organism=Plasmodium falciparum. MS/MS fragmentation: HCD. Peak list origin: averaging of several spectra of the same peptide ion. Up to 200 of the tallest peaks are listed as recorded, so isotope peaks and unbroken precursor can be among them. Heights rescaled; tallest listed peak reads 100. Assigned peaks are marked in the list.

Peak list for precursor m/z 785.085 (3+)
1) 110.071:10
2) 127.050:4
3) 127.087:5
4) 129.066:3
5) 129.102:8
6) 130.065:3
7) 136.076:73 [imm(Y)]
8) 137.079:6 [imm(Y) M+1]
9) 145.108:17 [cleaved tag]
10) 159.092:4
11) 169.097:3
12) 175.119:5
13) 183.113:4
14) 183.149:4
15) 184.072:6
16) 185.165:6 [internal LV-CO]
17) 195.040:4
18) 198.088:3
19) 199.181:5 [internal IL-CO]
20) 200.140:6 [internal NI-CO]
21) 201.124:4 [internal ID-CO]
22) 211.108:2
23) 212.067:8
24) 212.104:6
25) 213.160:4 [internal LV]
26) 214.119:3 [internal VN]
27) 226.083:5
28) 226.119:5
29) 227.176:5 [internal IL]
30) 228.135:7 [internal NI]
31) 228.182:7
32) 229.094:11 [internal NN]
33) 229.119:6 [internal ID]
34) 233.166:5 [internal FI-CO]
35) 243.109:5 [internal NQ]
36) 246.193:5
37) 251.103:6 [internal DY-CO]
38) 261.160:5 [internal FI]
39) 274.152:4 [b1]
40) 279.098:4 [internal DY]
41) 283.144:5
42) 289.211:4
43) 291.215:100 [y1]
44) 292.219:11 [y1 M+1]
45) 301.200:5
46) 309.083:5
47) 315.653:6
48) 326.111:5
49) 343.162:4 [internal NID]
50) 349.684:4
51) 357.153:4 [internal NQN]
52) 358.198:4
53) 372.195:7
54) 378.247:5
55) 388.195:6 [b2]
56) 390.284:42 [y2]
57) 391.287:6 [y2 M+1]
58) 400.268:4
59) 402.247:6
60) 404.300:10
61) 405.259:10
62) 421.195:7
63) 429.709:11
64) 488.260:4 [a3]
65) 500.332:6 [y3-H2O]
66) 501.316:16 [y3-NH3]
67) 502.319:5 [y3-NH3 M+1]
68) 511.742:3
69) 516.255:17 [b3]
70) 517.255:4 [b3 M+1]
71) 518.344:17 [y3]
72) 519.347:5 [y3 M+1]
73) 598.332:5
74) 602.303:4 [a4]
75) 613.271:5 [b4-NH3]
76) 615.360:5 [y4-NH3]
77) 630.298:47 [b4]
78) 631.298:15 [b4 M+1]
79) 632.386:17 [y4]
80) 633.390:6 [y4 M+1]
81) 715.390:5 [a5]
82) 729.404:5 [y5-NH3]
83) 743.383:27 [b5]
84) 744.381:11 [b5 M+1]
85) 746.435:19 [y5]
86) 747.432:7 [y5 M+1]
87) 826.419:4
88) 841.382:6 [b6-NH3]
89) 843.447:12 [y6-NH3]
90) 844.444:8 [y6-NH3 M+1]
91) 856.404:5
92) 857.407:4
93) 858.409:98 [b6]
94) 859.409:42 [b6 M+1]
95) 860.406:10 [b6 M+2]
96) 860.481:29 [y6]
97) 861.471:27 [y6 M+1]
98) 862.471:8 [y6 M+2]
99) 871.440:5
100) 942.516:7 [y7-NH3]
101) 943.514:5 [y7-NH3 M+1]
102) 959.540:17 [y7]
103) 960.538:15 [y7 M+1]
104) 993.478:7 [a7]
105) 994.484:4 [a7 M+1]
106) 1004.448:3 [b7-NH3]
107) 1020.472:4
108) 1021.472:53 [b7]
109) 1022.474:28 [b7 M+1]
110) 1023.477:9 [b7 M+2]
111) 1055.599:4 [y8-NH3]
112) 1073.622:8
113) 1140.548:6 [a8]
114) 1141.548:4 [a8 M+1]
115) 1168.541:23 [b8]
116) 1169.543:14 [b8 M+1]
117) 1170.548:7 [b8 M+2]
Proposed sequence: [iTRAQ4plex]-ENQNIDYFILVNNNQVK[iTRAQ4plex] (near certain)
Elemental formula: C99[13C]6H165N27[15N]2O32
Theoretical neutral mass: 2352.2317 Da
Share of listed intensity explained: 82%
Cleavages seen: 15 of 16